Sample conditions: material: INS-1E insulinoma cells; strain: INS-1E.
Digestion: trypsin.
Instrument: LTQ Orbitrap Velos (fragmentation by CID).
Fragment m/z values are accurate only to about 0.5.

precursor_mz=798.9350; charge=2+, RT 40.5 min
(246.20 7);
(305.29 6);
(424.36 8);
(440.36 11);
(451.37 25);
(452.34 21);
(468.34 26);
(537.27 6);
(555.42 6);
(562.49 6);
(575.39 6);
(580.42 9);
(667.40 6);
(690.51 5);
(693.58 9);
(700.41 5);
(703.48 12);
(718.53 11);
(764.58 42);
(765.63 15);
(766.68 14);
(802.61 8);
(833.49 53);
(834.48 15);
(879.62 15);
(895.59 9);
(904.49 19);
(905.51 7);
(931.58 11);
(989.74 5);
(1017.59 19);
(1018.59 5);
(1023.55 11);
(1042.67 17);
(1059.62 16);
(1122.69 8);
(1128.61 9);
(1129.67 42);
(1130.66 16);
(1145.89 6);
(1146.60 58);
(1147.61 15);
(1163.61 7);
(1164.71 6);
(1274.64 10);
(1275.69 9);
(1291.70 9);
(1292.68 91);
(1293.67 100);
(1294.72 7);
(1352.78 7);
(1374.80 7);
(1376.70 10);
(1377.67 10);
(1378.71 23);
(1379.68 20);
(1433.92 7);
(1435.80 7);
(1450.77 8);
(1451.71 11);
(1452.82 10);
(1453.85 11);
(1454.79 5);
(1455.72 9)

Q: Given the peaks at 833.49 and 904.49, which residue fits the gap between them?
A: The residue matching the gap of 71.00 is alanine (A), residue mass 71.04.

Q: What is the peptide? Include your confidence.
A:
1. [iTRAQ8plex]-YSYDALEK[iTRAQ8plex] - 99%

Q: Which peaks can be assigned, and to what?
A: 440.36 (a1), 451.37 (y1), 468.34 (b1), 537.27 (b2-H2O), 555.42 (b2), 562.49 (y2-H2O), 580.42 (y2), 690.51 (a3), 693.58 (y3), 700.41 (b3-H2O), 718.53 (b3), 764.58 (y4), 765.63 (y4 isotope), 833.49 (b4), 834.48 (b4 isotope), 879.62 (y5), 904.49 (b5), 905.51 (b5 isotope), 1017.59 (b6), 1018.59 (b6 isotope), 1042.67 (y6), 1128.61 (b7-H2O), 1129.67 (y7), 1130.66 (y7 isotope), 1146.60 (b7), 1147.61 (b7 isotope)